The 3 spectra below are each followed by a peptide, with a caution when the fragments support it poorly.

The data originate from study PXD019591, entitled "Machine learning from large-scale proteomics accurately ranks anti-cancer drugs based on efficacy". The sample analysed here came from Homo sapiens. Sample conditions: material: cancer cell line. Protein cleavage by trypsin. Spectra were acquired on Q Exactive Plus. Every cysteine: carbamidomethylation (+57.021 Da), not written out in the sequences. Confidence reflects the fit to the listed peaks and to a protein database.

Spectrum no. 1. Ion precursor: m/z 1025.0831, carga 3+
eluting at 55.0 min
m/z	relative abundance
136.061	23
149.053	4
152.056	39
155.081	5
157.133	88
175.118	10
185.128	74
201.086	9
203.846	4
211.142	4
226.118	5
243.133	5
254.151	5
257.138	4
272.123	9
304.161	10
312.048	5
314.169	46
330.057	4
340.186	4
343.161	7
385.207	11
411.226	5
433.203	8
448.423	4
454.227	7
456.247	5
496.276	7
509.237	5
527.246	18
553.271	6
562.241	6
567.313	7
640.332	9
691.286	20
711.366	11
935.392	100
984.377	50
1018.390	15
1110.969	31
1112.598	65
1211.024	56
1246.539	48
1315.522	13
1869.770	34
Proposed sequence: ALEAASLSQHPPSLCIS(ph)DS(ph)EEEEEER [80%] or ALEAASLSQHPPS(ph)LCISDS(ph)EEEEEER [5%] or another sequence or form [15%]
Measured neutral mass: 3072.227 Da
What each peak is for the leading candidate: y1 (175.118) | y2 (304.161) | y3 (433.203) | y4 (562.241) | y5 (691.286) | b2 (185.128) | b3 (314.169) | b4 (385.207) | b5 (456.247) | y8-H3PO4 (1018.390) | y16-H3PO4²⁺ (984.377) | a2 (157.133) | EAA internal (272.123)

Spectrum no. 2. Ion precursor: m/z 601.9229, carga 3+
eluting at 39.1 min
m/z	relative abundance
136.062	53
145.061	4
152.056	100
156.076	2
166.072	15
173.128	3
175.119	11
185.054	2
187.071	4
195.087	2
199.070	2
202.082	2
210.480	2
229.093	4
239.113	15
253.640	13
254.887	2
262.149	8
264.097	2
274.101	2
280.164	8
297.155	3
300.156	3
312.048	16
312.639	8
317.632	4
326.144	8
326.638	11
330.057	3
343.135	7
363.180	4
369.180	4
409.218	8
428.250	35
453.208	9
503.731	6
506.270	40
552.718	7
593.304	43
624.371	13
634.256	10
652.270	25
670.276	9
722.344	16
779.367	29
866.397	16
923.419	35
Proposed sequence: THSTSS(ph)SLGSGESPFSR [30%] or THSTS(ph)SSLGSGESPFSR [30%] or THSTSSS(ph)LGSGESPFSR [20%] or THST(ph)SSSLGSGESPFSR [15%]
Measured neutral mass: 1802.747 Da
What each peak is for the leading candidate: y1 (175.119) | y2 (262.149) | y3 (409.218) | y4 (506.270) | y4²⁺ (253.640) | y5 (593.304) | y5²⁺ (297.155) | y6 (722.344) | y7 (779.367) | y8 (866.397) | y9 (923.419) | b2 (239.113) | b3 (326.144) | y9-H2O²⁺ (453.208) | b7-H3PO4 (670.276) | GS internal (145.061) | GE internal (187.071) | GSG internal (202.082) | SGE internal (274.101)

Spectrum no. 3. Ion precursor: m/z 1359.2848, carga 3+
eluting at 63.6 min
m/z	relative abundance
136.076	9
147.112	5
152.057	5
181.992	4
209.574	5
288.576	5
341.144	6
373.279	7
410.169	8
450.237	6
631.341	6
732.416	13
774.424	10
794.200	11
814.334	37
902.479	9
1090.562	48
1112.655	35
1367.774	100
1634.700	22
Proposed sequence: RTFQQIQEEEDDDYPGSYS(ph)PQDPSAGPLLTEELIK [45%] or RTFQQIQEEEDDDYPGS(ph)YSPQDPSAGPLLTEELIK [10%] or another sequence or form [45%]
Measured neutral mass: 4074.833 Da
What each peak is for the leading candidate: y1 (147.112) | y3 (373.279) | y6 (732.416) | y10 (1112.655) | y13 (1367.774) | b6 (774.424) | b7 (902.479) | b13 (1634.700) | PQD internal (341.144) | Imm-Y (136.076)